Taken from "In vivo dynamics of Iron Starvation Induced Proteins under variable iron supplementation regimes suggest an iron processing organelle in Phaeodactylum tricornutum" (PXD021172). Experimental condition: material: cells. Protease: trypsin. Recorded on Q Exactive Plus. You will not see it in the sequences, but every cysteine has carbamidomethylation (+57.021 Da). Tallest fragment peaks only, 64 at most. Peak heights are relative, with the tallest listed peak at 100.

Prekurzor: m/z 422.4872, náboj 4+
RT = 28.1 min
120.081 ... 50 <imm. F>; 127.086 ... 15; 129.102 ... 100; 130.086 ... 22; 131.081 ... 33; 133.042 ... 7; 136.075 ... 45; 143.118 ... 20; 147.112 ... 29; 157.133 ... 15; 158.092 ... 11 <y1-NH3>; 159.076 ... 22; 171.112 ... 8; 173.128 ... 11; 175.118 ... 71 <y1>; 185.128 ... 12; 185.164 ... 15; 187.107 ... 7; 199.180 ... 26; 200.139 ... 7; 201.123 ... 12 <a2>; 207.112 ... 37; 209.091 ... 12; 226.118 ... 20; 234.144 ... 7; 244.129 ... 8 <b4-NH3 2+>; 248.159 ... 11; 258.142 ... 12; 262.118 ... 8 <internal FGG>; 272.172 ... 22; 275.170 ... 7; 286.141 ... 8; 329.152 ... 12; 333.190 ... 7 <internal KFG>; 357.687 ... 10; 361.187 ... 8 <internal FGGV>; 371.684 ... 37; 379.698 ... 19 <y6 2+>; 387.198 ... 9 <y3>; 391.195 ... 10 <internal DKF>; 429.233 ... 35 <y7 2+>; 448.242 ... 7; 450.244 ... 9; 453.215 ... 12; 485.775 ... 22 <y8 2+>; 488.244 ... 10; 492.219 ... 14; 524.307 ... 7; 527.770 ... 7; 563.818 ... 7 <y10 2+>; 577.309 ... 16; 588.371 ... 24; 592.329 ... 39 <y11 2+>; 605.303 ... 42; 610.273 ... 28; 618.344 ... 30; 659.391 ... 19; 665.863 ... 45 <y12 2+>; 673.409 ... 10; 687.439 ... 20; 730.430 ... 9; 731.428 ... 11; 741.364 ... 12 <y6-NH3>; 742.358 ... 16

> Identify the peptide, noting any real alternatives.
IDKFGGVIVTNRPDR
Posterior probability: 99%

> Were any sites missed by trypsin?
1 in total, after K3.

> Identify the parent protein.
PCI domain-containing protein (PTTT1_LOCUS26349, A0A8J9TE37), residues 91 to 105.

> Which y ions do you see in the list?
y1, y3, y6, y7, y8, y10, y11 and y12.